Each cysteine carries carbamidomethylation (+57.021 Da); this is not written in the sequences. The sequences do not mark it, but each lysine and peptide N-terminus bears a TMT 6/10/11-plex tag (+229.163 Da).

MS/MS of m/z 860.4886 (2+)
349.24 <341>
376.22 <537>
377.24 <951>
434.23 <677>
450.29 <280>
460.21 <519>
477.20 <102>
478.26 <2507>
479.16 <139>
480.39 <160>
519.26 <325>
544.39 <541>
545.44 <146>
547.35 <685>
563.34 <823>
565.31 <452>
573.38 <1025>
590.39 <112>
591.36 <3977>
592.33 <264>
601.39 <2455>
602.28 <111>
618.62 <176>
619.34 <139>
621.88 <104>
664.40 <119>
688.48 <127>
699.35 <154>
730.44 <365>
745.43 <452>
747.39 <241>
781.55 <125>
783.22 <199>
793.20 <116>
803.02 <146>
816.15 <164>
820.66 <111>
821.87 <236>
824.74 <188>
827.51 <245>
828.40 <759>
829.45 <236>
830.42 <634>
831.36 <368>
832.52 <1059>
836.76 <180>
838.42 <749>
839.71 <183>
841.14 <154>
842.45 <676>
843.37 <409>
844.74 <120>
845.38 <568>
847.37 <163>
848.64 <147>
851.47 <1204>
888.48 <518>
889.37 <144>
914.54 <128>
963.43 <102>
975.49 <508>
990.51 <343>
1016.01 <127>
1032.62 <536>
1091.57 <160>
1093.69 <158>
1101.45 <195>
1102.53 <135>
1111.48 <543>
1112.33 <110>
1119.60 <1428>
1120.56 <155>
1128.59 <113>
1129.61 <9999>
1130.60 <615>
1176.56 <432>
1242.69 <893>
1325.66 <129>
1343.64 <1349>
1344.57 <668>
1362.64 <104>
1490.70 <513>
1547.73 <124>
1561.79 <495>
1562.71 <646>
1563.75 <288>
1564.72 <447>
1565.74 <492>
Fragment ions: 376.22 = y1 +K; 544.39 = y3 +PA; 601.39 = y4 +G; 730.44 = y5 +E; 888.48 = y7 +GT; 975.49 = y8 +S; 1032.62 = y9 +G; 1129.61 = y10 +P; 565.31 = y10 2+; 1242.69 = y11 +L; 1343.64 = y12 +T; 377.24 = b1 +F; 478.26 = b2 +T; 591.36 = b3 +L; 745.43 = b5 +PG; 832.52 = b6 +S; 990.51 = b8 +GT; 1119.60 = b9 +E; 1176.56 = b10 +G; 460.21 = b2-H2O; 573.38 = b3-H2O; 349.24 = a1; 450.29 = a2; 563.34 = a3; 851.47 = prec-H2O 2+; 479.16 = b2 13C; 545.44 = y3 13C; 592.33 = b3 13C; 602.28 = y4 13C; 889.37 = y7 13C; 1120.56 = b9 13C; 1130.60 = y10 13C
Suggested sequence: FTLPGSGTEGPAK
Probability: 99%
Formula: C72[13C]8H128N16[15N]2O23 | Precursor error: +1.0 ppm | Explained intensity: 69% | Bonds covered: 10 of 12 | Taxon: Homo sapiens | Precursor neutral mass: 1718.963 Da | Residues the ladder does not order: G7-T8, P11-A12

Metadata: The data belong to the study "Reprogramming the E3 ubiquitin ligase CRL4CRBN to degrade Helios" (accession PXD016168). Sampled organism(s): Homo sapiens. Conditions of this sample: run type: fraction series; strain: Jurkat; material: cells; health: T-cell acute lymphoblastic leukemia cell line; time: 4 hours; tmt channels: vehicle (DMSO) x3, ALV1 1 µM, ALV2 1 µM; fraction: 4. The proteins were cleaved with trypsin. MS2 spectra: CID, acquired on Orbitrap Fusion Lumos. Expect fragment mass errors of up to 0.5 m/z.